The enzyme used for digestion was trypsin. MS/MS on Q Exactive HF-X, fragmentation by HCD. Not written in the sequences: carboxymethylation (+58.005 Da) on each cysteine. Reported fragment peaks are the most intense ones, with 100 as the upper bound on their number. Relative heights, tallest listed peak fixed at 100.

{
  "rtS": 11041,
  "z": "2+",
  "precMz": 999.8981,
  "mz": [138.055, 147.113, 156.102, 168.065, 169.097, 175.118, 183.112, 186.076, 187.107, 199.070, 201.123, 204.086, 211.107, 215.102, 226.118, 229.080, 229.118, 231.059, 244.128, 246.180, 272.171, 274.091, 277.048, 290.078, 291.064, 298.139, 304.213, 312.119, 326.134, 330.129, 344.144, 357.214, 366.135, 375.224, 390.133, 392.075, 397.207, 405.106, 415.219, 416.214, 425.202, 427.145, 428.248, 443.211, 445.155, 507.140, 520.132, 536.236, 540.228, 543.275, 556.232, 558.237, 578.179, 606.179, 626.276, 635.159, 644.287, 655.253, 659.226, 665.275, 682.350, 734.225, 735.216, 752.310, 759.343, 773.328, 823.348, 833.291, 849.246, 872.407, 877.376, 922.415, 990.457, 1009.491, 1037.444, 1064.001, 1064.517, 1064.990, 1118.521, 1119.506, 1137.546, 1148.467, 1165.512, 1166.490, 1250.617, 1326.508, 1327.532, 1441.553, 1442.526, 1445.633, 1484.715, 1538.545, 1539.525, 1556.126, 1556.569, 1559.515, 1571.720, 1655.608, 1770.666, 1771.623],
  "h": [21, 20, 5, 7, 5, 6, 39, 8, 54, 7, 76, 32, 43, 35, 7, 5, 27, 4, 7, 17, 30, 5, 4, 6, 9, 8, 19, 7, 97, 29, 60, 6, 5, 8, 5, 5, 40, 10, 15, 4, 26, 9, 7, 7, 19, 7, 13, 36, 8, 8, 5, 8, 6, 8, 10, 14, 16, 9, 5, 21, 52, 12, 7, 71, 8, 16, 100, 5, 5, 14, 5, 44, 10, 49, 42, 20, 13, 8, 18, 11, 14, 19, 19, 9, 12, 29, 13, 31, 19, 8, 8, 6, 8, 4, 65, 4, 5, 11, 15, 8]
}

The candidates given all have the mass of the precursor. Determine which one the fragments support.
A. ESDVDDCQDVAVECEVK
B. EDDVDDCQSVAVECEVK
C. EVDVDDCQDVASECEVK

C: EVDVDDCQDVASECEVK.

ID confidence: confident, 99%
Explained peaks: 147.11 [y1], 187.11 [internal-VD-CO], 201.12 [a2], 211.11 [b2-H2O], 215.10 [internal-VD], 229.12 [b2], 231.06 [internal-DD], 246.18 [y2], 277.05 [internal-DC], 290.08 [internal-CQ], 291.06 [internal-EC], 326.13 [b3-H2O], 330.13 [internal-DVD], 344.14 [b3], 357.21 [y3-H2O], 375.22 [y3], 390.13 [internal-CEV], 392.08 [internal-DDC], 405.11 [internal-DCQ], 415.22 [a4], 425.20 [b4-H2O], 443.21 [b4], 445.16 [internal-DVDD], 507.14 [internal-SECE], 520.13 [internal-DDCQ], 536.24 [y4], 540.23 [b5-H2O], 558.24 [b5], 655.25 [b6-H2O], 665.28 [y5], 752.31 [y6], 823.35 [y7], 922.42 [y8], 1037.44 [y9], 1148.47 [y10-NH3], 1165.51 [y10], 1326.51 [y11], 1441.55 [y12], 1538.55 [y13-H2O], 1539.53 [y13-NH3], 1556.57 [y13], 1770.67 [y15]